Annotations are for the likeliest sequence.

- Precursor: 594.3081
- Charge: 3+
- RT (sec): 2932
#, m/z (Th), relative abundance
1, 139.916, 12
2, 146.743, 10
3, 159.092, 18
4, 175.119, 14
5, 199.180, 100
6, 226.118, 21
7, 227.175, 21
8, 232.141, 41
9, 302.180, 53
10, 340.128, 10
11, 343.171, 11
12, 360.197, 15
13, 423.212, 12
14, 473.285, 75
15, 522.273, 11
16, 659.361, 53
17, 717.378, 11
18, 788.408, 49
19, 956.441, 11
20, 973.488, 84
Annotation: 175.119 -> y1 | 232.141 -> y2 | 360.197 -> y3 | 473.285 -> y4 | 659.361 -> y5 | 788.408 -> y6 | 973.488 -> y8 | 227.175 -> b2 | 343.171 -> y3-NH3 | 199.180 -> a2 | 226.118 -> internal PQ | 159.092 -> W immonium
Best candidate: LIAGNNPQGQEWLQGR
Posterior probability: 0.99
Next best: none
Mods: none | Chemical formula: C77H121N25O24 | Precursor error: +0.5 ppm | Matched intensity: 79% | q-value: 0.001 | Protein: 12S seed storage protein CRB (CRB, P15456) | Residues: 185-200 | Organism: Arabidopsis thaliana | Precursor neutral mass: 1779.902 Da

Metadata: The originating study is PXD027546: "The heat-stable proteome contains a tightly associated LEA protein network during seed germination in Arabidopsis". The sample was taken from Arabidopsis thaliana. Experimental condition: strain: Col-0; genotype: wild type; extract: heat-stable protein fraction. Proteolysis was carried out with trypsin. Measured on Q Exactive HF (HCD).